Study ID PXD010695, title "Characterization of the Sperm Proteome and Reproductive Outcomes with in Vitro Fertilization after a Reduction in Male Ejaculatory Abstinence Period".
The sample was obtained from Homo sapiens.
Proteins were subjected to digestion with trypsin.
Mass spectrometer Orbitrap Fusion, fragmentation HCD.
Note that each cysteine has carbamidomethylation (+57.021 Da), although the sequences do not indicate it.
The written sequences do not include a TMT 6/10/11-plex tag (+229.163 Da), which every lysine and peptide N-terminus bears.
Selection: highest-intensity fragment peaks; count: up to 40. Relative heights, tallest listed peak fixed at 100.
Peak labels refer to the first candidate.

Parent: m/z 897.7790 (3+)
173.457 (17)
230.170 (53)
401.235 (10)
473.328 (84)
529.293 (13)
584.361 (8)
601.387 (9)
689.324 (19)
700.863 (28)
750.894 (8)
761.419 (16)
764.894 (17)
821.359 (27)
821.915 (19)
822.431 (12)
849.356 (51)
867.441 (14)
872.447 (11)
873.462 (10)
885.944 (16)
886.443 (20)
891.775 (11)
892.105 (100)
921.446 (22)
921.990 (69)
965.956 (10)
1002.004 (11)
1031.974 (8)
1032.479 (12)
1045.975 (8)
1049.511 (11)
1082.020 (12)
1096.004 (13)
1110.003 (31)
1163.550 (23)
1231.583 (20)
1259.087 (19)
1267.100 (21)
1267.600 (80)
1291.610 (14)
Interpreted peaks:
- whole tag, 230.170
- b2, 401.235
- y2, 473.328
- b3, 529.293
- y3-NH3, 584.361
- y3, 601.387
- b4, 689.324
- b8²⁺, 700.863
- y4, 761.419
- b9²⁺, 764.894
- a5, 821.359
- b10²⁺, 821.915
- b5, 849.356
- y10²⁺, 873.462
- b11²⁺, 885.944
- b11²⁺ iso1, 886.443
- parent-H2O³⁺, 891.775
- parent-NH3³⁺, 892.105
- y5, 921.446
- y11²⁺, 921.990
- b12²⁺, 965.956
- y12²⁺, 1002.004
- y6-NH3, 1032.479
- b13²⁺, 1045.975
- y6, 1049.511
- y13²⁺, 1082.020
- b14²⁺, 1110.003
- y7, 1163.550
- y8, 1291.610
Likeliest peptide: GNQCCPPKQNQCCQPK, firm
Chemical formula: C101[13C]12H186N31[15N]3O33S4
Mass error: +1.3 ppm
Explained intensity: 77%
Cleavages seen: 12 of 15
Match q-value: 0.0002
Protein match: Sperm mitochondrial-associated cysteine-rich protein (SMCP, P49901)
Taxon: Homo sapiens
Neutral mass: 2690.315 Da
Order not shown by the fragments: G1-N2, P7-K8, P15-K16